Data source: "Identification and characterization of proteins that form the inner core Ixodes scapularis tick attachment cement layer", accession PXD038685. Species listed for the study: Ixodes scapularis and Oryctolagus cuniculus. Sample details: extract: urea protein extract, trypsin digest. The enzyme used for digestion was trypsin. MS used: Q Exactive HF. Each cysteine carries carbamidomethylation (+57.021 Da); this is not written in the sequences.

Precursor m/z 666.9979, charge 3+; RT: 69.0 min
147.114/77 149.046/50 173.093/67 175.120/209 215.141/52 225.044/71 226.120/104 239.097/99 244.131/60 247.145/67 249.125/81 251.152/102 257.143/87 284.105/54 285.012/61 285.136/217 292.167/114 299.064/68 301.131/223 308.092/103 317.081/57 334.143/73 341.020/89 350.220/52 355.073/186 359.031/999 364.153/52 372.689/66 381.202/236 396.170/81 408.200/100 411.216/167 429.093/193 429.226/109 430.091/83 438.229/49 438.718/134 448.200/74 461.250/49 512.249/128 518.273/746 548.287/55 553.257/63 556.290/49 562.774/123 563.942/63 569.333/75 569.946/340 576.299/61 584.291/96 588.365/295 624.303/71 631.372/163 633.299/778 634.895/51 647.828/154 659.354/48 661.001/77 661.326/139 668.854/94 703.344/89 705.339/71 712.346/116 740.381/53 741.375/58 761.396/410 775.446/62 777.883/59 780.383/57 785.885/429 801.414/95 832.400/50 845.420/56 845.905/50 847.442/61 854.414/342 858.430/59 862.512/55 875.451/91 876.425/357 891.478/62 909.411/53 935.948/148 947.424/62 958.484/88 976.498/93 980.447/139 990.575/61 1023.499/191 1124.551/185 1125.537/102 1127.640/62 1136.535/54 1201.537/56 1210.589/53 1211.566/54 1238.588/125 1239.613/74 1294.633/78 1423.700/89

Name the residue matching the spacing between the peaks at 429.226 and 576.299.
Between the peaks lies a gap of 147.073, matching phenylalanine (F), for which the residue mass is 147.068.

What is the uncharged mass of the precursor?
Computed: 1997.972 Da. Method: (m/z − 1.00728) × 3.

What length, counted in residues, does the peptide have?
It contains 17 residues.

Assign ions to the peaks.
y6 633.299, y5 518.273, y14++ 785.885, y7 761.396, y8 876.425, y15++ 854.414, y15+++ 569.946, y7++ 381.202, internal YH 301.131, internal HF 285.136, y1 175.120, y9 1023.499, y10 1124.551, b3-H2O 411.216, y12++ 647.828, y16++ 935.948, parent-NH3+++ 661.326, y8++ 438.718, y9++ 512.249, b10 1238.588, y10++ 562.774, y13++ 712.346, b2 292.167, b3 429.226, b8 976.498, b7 875.451, y13 1423.700, y13-H2O++ 703.344, b8-H2O 958.484, internal HF-CO 257.143, internal TF 249.125, y12 1294.633, parent-H2O+++ 661.001, internal YHF 448.200, internal FEG 334.143, b5 705.339, y16+++ 624.303, internal TA 173.093, y7-NH3++ 372.689, b4 576.299, internal DK 244.131, b7-NH3 858.430, y15-H2O++ 845.420, internal LT 215.141, internal TFD 364.153, y15-NH3++ 845.905, b7++ 438.229, y4 461.250

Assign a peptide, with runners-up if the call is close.
  KYHFEGLTFDKDGNTAR	99%